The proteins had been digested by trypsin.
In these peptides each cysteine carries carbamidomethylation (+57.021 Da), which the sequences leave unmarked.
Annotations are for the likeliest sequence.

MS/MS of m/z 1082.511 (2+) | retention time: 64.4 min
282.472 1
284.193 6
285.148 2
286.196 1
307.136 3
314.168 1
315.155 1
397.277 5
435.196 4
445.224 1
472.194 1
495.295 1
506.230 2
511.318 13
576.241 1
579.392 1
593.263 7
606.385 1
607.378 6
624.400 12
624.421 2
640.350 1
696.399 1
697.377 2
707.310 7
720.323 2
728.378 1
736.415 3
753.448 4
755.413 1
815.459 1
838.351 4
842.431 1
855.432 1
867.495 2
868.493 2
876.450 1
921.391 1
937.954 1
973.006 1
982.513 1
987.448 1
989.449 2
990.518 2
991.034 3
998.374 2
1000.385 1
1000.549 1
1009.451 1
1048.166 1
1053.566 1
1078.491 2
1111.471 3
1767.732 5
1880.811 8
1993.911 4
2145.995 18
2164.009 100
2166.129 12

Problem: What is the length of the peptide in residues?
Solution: Residue count: 19.

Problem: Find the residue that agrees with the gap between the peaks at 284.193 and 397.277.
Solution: The residue mass of leucine or isoleucine (L/I) is 113.084, which matches the gap of 113.084.

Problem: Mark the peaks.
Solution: y2 at 307.136 | y3 at 435.196 | y4 at 506.230 | y5 at 593.263 | y6 at 707.310 | y7 at 838.351 | y8 at 998.374 | y9 at 1111.471 | y15 at 1767.732 | y16 at 1880.811 | y17 at 1993.911 | b3 at 284.193 | b4 at 397.277 | b5 at 511.318 | b6 at 624.400 | b7 at 753.448 | b8 at 867.495 | b10 at 1053.566 | y5-NH3 at 576.241 | b6-H2O at 606.385 | b6-NH3 at 607.378 | b7-NH3 at 736.415 | prec at 2164.009

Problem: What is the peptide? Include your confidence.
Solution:
- GIIINLENGELCMNSAQCK, probability 99%

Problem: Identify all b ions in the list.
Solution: b3, b4, b5, b6, b7, b8 and b10.

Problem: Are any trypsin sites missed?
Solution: It has none.